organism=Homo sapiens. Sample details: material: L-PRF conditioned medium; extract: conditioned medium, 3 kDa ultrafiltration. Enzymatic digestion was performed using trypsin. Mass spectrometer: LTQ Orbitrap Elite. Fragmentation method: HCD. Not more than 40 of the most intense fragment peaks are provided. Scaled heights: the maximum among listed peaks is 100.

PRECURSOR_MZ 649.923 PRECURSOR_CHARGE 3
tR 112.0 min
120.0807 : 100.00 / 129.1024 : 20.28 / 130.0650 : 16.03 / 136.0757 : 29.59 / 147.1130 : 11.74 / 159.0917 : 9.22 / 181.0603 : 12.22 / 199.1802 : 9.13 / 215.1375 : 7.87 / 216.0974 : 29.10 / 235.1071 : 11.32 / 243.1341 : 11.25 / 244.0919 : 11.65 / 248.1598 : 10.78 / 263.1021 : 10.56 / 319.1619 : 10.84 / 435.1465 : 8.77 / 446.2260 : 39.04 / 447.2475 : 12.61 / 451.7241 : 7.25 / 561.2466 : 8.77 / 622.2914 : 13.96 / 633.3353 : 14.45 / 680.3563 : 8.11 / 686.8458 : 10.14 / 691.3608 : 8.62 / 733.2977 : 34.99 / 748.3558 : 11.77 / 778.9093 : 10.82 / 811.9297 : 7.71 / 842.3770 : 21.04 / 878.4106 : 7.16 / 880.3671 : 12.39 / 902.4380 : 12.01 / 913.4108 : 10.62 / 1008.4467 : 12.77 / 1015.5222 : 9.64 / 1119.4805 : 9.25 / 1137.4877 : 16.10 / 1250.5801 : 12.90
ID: GDAGDAFDGFDFGDDPSDK (good)
Elemental formula: C83H110N20O35; Intensity explained: 44%; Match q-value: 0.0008; Protein match: Fibrinogen gamma chain (FGG, P02679); Position in protein: 310-328; Taxon: Homo sapiens; Precursor neutral mass: 1946.747 Da
Interpreted peaks:
- immonium F, 120.0807
- y1-H2O, 129.1024
- y1, 147.1130
- a3, 216.0974
- b3, 244.0919
- int. DGFD, 435.1465
- y4, 446.2260
- y5, 561.2466
- y7, 733.2977
- y8, 880.3671